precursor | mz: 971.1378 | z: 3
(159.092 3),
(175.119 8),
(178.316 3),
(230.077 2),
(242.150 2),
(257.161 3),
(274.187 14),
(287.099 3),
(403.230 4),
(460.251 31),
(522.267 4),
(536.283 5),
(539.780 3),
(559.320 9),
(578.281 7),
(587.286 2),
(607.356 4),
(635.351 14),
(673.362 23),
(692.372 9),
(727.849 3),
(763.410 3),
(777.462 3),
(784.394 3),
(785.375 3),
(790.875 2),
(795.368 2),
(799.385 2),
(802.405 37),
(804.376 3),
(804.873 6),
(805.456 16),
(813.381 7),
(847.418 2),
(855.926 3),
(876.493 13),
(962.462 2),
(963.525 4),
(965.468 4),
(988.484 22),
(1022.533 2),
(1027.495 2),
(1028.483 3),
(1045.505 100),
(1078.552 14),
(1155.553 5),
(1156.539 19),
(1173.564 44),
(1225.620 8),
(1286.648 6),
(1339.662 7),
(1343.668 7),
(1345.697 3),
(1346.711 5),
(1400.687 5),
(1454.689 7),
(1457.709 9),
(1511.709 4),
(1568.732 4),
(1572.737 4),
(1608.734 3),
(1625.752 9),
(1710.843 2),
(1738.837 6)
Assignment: IGIDHVGIASDFNDGGGLQGWENVGEVR (0.50) / IGIDHVGIASDFNDGGGIQGWENVGEVR (0.50)
Mass alone cannot separate the I and L versions.
Measured neutral mass: 2910.392 Da
Explained peaks, taking the likeliest candidate: 159.09 is W immonium | 175.12 is y1 | 230.08 is internal-ND | 242.15 is internal-LQ | 257.16 is y2-NH3 | 274.19 is y2 | 287.10 is internal-NDG | 403.23 is y3 | 460.25 is y4 | 536.28 is b5 | 539.78 is b11²⁺ | 559.32 is y5 | 578.28 is y10-H2O²⁺ | 587.29 is y10²⁺ | 607.36 is a6 | 635.35 is b6 | 673.36 is y6 | 692.37 is b7 | 727.85 is b14²⁺ | 777.46 is a8 | 784.39 is y7-H2O | 785.38 is y7-NH3 | 802.41 is y7 | 804.38 is b17-H2O²⁺ | 804.87 is b17-NH3²⁺ | 805.46 is b8 | 813.38 is b17²⁺ | 876.49 is b9 | 962.46 is b20²⁺ | 963.53 is b10 | 965.47 is parent-NH3³⁺ | 988.48 is y8 | 1027.50 is y9-H2O | 1028.48 is y9-NH3 | 1045.51 is y9 | 1078.55 is b11 | 1155.55 is y10-H2O | 1156.54 is y10-NH3 | 1173.56 is y10 | 1225.62 is b12 | 1286.65 is y11 | 1339.66 is b13 | 1343.67 is y12 | 1400.69 is y13 | 1454.69 is b14 | 1457.71 is y14 | 1511.71 is b15 | 1568.73 is b16 | 1572.74 is y15 | 1608.73 is b17-NH3 | 1625.75 is b17 | 1710.84 is a18 | 1738.84 is b18

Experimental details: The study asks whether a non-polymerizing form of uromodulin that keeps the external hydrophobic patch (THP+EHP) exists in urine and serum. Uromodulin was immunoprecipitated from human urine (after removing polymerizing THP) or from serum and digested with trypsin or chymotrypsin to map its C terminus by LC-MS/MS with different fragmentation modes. Sample details: organism: Homo sapiens; method: Orbitrap Fusion Lumos, trypsin digest, EThcD. Proteolysis was carried out with trypsin. Precursors were fragmented using HCD.